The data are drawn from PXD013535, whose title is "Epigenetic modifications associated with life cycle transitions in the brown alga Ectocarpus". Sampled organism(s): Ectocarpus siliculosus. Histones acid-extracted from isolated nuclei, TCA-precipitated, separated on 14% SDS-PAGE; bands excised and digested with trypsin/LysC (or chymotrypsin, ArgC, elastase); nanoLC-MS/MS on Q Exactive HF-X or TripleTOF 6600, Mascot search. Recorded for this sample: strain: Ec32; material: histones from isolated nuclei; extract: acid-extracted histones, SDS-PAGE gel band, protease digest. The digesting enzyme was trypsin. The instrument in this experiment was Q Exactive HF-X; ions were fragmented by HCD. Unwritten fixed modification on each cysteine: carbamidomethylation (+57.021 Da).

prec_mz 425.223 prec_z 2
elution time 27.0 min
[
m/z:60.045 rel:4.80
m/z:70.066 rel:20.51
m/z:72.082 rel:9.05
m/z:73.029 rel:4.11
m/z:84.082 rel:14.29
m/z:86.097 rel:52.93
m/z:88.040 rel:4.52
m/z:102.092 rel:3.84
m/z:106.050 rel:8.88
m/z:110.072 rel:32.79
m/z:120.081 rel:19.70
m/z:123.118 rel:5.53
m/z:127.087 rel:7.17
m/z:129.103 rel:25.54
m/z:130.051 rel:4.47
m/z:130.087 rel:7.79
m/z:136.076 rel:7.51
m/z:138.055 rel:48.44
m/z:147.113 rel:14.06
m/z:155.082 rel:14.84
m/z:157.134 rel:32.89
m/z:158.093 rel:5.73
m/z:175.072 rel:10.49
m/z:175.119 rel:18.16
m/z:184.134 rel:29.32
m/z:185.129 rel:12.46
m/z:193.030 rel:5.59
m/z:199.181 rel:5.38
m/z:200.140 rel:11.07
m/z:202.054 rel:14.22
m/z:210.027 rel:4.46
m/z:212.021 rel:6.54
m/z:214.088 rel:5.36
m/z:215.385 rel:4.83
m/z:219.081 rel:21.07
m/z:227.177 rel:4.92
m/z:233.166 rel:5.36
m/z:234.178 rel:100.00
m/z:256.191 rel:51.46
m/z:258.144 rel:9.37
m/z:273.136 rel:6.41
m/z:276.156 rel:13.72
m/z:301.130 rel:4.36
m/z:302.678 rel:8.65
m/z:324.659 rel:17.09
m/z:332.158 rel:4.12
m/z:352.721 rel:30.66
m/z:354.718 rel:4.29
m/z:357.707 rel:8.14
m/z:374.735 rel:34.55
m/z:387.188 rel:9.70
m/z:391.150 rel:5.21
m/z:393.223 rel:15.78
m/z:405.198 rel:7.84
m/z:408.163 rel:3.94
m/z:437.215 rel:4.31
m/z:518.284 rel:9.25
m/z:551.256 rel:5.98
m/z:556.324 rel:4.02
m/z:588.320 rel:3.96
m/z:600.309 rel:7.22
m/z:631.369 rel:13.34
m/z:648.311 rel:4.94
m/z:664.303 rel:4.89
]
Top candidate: AM(ox)LIEEK - 99%
Chemical formula: C36H64N8O13S
Monoisotopic mass: 848.4314 Da
Bonds covered: 5 of 6
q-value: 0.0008
Neutral mass: 848.431 Da
Ions assigned: 147.113 -> y1, 276.156 -> y2, 405.198 -> y3, 518.284 -> y4, 631.369 -> y5, 219.081 -> b2, 129.103 -> y1-H2O, 130.087 -> y1-NH3, 258.144 -> y2-H2O, 387.188 -> y3-H2O, 155.082 -> b2-CH4SO, 393.223 -> p-CH4SO^2, 84.082 -> Imm-K-NH3, 86.097 -> Imm-L/I